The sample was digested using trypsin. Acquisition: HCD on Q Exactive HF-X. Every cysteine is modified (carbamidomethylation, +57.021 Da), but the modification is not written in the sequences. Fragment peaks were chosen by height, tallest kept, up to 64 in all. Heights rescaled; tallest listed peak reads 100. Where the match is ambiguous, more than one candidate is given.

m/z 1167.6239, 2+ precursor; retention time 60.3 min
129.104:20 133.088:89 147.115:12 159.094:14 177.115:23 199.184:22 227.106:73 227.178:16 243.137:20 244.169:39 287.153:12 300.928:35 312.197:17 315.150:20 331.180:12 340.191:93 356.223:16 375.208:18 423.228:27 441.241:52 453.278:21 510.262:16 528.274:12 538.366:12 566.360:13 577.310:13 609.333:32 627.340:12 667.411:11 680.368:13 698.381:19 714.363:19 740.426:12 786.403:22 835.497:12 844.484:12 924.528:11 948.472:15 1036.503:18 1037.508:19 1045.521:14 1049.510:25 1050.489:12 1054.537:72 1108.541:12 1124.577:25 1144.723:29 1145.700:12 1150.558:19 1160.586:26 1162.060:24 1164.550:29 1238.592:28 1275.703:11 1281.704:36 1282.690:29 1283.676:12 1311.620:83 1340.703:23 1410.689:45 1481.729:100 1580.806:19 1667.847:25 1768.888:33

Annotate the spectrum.
y1 +K (147.115) | y2 +P (244.169) | y3 +M (375.208) | y5 +TT (577.310) | y6 +H (714.363) | y8 +SF (948.472) | y9 +T (1049.510) | y10 +D (1164.550) | y11 +F (1311.620) | y12 +V (1410.689) | y13 +A (1481.729) | y14 +V (1580.806) | y15 +S (1667.847) | y16 +T (1768.888) | y19^2 +PEI (1054.537) | b2 +LL (227.178) | b4 +PE (453.278) | b5 +I (566.360) | b6 +T (667.411) | y1-H2O (129.104) | y19-H2O^2 (1045.521) | b8-H2O (835.497) | a2 (199.184) | a5 (538.366) | internal LPE (340.191) | internal PEIT (441.241) | internal PEITS (528.274) | internal PEITSV (627.340)

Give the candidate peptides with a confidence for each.
LLPEITSVAVFDTSFHTTMPK
P(correct): 99%

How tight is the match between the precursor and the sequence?
With a calculated m/z of 1167.6061, the error comes to +15.2 ppm.

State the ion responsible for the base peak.
The peak at m/z 1481.729 is y13: the last 13 residues (AVFDTSFHTTMPK), charge 1+.

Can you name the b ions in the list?
b2, b4, b5 and b6.